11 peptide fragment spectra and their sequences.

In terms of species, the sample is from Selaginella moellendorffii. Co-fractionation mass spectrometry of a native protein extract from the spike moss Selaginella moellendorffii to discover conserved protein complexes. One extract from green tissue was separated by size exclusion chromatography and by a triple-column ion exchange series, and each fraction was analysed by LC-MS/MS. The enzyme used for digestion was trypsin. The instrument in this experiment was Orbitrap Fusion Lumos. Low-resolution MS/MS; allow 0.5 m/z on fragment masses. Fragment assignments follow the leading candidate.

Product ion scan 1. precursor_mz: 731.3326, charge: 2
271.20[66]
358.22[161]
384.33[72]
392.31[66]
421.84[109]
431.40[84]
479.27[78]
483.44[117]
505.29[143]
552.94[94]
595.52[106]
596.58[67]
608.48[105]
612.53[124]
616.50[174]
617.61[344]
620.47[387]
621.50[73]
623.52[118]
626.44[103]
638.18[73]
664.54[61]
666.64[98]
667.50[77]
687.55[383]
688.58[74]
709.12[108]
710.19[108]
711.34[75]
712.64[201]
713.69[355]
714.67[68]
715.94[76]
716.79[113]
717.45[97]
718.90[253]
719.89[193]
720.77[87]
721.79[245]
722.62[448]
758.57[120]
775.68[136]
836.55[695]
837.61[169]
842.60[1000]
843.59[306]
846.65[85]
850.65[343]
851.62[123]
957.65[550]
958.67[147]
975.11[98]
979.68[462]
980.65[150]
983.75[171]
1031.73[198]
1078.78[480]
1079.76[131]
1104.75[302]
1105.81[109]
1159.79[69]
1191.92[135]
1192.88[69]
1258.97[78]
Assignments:
y3	431.40
y5	616.50
y7	842.60
y7++	421.84
y8	957.65
y8++	479.27
y9	1104.75
y9++	552.94
y10++	617.61
b3	358.22
b4	505.29
b5	620.47
b6	717.45
b7	846.65
b9	1031.73
b10	1159.79
parent-H2O++	722.62
b5 13C	621.50
y7 13C	843.59
y8 13C	958.67
y9 13C	1105.81
Rank 1: DIEFDPEGQQQR
Reliability: very strong, 99%

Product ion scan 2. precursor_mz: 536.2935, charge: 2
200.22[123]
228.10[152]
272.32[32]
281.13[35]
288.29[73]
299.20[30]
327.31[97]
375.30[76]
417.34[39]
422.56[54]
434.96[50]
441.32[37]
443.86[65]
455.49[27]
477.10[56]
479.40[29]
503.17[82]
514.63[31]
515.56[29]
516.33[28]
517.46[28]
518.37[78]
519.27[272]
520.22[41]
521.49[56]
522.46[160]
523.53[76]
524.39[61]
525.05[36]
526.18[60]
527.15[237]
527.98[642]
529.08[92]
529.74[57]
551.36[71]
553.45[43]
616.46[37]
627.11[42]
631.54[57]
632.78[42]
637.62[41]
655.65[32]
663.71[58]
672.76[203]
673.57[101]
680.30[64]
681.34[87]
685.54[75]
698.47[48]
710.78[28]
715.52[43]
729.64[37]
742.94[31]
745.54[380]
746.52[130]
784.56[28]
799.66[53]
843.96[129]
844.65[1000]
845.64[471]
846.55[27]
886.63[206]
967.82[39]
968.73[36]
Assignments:
y2	288.29
y3	417.34
y5	631.54
y6	745.54
y7	844.65
b2	228.10
b3	327.31
b4	441.32
b7	784.56
b5-H2O	522.46
a2	200.22
a3	299.20
parent-H2O++	527.15
y6 13C	746.52
y7 13C	845.64
Rank 1: NIVNVDELR
Reliability: very strong, 98%

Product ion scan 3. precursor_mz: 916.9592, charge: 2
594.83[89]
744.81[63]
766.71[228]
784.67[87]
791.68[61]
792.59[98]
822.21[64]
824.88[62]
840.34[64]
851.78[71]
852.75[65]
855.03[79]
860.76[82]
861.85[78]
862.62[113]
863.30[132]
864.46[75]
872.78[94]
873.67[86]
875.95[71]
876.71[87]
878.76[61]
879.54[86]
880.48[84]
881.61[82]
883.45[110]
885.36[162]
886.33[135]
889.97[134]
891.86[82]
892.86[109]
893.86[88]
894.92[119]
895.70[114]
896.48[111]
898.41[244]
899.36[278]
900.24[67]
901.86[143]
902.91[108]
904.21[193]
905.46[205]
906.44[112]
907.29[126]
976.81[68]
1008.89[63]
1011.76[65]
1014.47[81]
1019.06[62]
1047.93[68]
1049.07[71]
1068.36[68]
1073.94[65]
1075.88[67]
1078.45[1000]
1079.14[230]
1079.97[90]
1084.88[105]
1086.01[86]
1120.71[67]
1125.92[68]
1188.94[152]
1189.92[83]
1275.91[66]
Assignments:
y6	792.59
y7	905.46
y8	976.81
y14++	860.76
y7 13C	906.44
Rank 1: LLNEEEEALM[Oxidation]QTLQR
Reliability: strong, 90%

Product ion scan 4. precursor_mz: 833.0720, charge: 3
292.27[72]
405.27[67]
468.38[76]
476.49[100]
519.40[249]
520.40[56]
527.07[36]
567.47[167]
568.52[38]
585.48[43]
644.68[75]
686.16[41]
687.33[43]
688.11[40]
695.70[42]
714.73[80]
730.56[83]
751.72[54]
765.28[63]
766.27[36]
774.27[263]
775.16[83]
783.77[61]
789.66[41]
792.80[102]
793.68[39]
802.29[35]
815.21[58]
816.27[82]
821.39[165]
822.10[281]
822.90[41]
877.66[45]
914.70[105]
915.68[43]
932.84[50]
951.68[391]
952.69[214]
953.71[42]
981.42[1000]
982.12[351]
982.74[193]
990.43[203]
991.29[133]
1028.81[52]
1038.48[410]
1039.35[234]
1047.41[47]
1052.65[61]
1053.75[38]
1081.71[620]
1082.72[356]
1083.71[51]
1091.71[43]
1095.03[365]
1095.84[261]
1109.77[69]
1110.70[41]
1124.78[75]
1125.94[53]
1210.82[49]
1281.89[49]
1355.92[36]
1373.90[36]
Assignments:
y9	951.68
y9++	476.49
y10	1052.65
y10++	527.07
y12	1210.82
y13	1373.90
y15++	792.80
y19++	990.43
y20++	1047.41
b2	292.27
b3	405.27
b4	519.40
b8	914.70
b10	1124.78
b11++	644.68
b14++	774.27
b18++	981.42
y11-H2O	1091.71
b12-H2O++	686.16
b8 13C	915.68
y9 13C	952.69
y10 13C	1053.75
b10 13C	1125.94
Rank 1: YQINPPSNPIYTGTPDTTFAGSR
Reliability: strong, 90%

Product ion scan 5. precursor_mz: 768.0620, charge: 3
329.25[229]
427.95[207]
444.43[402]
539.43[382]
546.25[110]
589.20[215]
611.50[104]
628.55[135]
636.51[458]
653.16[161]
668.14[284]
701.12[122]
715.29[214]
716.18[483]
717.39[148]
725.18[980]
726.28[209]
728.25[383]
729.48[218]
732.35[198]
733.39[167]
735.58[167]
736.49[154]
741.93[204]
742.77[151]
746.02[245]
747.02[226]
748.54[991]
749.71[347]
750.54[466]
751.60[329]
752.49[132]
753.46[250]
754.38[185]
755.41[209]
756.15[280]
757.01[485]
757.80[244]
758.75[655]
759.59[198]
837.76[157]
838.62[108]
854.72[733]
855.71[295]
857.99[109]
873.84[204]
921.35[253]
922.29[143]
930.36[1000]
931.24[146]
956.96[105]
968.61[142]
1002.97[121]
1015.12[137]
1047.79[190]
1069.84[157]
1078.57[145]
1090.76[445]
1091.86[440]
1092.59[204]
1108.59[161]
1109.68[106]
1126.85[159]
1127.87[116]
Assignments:
y4	444.43
y8	854.72
y8++	427.95
y9	968.61
y11	1126.85
y19++	1002.97
b10	1047.79
b11++	589.20
b13++	668.14
b14++	725.18
b17++	873.84
b18++	930.36
b21++	1078.57
y6-NH3	611.50
b14-H2O++	716.18
y6 or y12++	628.55
y10 or b21-H2O++	1069.84
y8 13C	855.71
y11 13C	1127.87
Rank 1: AARPPTNEPIEGTNPEALPAEK
Reliability: very strong, 99%

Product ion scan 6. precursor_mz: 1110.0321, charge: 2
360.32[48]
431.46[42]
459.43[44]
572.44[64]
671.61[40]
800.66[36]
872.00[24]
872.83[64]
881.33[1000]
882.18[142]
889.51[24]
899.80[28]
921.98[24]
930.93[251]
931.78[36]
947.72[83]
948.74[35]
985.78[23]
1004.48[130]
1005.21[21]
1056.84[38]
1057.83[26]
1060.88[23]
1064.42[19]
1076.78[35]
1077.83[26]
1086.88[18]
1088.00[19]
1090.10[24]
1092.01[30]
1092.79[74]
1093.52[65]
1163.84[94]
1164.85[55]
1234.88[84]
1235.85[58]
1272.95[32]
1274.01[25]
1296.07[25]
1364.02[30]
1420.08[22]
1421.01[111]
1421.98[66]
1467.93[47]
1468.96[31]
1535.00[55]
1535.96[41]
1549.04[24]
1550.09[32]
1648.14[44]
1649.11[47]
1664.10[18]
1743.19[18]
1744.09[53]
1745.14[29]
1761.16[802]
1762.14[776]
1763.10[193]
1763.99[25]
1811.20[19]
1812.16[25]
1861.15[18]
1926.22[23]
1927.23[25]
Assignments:
y4	572.44
y5	671.61
y6	800.66
y7	947.72
y8	1076.78
y9	1163.84
y10	1234.88
y11	1364.02
y12	1421.01
y13	1535.00
y15	1761.16
y15++	881.33
b3	360.32
b4	459.43
b9	985.78
b10	1056.84
b12	1272.95
b13	1420.08
b14	1549.04
b15	1648.14
b16	1811.20
b17	1926.22
y15-H2O	1743.19
y15-NH3	1744.09
a4	431.46
y7 13C	948.74
b10 13C	1057.83
y8 13C	1077.83
y9 13C	1164.85
y10 13C	1235.85
b12 13C	1274.01
y12 13C	1421.98
y13 13C	1535.96
b15 13C	1649.11
y15-NH3 13C	1745.14
y15 13C	1762.14
b16 13C	1812.16
b17 13C	1927.23
Rank 1: LVFVPENGEASEFEVYDFK
Reliability: very strong, 99%

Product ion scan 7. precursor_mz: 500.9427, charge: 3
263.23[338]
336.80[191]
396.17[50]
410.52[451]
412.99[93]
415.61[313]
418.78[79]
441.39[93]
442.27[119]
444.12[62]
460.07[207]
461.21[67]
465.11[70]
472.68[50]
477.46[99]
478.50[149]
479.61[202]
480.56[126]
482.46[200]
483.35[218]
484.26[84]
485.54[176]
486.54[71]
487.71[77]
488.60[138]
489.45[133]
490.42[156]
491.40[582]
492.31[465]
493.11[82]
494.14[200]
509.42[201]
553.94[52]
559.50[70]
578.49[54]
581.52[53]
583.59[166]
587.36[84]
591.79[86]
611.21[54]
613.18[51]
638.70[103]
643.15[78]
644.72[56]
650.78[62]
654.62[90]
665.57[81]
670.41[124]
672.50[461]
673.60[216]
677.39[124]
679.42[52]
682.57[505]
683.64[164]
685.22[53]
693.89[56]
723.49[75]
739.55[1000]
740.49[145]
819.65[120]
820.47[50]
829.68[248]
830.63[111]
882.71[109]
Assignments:
y4	509.42
y5	672.50
y5++	336.80
y6	819.65
y6++	410.52
y7++	460.07
b5	583.59
b6	682.57
b7	829.68
b7++	415.61
b9++	578.49
y4-H2O	491.40
y5 13C	673.60
b6 13C	683.64
y6 13C	820.47
b7 13C	830.63
Rank 1: IQVLEVFYYAQK
Reliability: strong, 90%

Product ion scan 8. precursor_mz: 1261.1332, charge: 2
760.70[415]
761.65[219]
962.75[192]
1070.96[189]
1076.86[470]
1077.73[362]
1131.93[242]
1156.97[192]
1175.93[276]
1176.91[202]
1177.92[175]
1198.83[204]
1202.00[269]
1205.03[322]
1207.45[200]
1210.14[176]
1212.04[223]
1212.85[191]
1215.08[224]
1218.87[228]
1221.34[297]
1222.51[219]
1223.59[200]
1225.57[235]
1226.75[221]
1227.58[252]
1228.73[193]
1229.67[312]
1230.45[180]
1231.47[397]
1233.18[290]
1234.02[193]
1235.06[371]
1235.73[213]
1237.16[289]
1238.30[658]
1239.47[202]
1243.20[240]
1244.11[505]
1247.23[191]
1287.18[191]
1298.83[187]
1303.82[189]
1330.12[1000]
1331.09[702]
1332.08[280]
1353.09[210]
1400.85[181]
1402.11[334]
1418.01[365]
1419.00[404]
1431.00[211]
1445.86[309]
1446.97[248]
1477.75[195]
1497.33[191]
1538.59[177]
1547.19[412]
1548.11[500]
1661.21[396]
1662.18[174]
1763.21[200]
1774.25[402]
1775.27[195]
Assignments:
y6	760.70
y8	962.75
y9	1076.86
y10	1175.93
y11	1303.82
y12	1418.01
y13	1547.19
b11	1218.87
b13	1445.86
y6 13C	761.65
y9 13C	1077.73
y10 13C	1176.91
y12 13C	1419.00
b13 13C	1446.97
Rank 1: ENYVGSVLLENQVNSDPIQQFK
Reliability: strong, 90%

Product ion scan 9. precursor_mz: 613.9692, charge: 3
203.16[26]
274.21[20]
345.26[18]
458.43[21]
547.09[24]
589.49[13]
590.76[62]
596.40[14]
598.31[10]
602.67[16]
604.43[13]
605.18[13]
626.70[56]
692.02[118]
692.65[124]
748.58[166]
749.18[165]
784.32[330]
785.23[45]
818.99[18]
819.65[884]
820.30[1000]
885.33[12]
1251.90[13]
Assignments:
y10++	626.70
y11++	692.02
y12++	748.58
y13++	784.32
y14++	819.65
y14+++	547.09
y15+++	590.76
b2	203.16
b3	274.21
b4	345.26
b5	458.43
b6	589.49
Rank 1: AMAALMPIFQFYGHDK
Reliability: strong, 90%

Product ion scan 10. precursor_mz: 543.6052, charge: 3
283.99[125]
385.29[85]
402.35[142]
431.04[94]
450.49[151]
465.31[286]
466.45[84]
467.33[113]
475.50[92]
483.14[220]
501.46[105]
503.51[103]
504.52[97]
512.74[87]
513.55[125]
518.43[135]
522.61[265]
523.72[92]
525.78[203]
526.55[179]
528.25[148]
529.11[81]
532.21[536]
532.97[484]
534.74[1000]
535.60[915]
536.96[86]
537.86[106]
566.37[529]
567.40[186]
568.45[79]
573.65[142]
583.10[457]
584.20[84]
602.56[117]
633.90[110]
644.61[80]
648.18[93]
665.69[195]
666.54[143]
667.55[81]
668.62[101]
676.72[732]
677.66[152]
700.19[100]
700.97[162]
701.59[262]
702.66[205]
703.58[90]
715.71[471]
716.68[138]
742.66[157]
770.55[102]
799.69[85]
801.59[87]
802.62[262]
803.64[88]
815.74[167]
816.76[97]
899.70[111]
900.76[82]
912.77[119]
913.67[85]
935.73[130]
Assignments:
y5	465.31
y6	566.37
b7	801.59
b8++	483.14
b9++	532.21
b10++	583.10
a6	644.61
b13++ or y13-H2O++	668.62
parent-H2O+++	537.86
y5 13C	466.45
y6 13C	567.40
Rank 1: KFPGLEEYVTGGGM[Oxidation]K
Reliability: strong, 90%

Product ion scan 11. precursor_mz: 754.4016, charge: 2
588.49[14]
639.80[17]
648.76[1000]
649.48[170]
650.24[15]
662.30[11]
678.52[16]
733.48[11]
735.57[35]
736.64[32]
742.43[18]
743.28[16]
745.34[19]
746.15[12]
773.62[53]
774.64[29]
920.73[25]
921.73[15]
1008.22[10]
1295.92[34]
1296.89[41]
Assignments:
y7	773.62
y8	920.73
y11	1295.92
y11++	648.76
b5	588.49
b6	735.57
y7 13C	774.64
y8 13C	921.73
Rank 1: VIPDYFPSIFGPR
Reliability: strong, 90%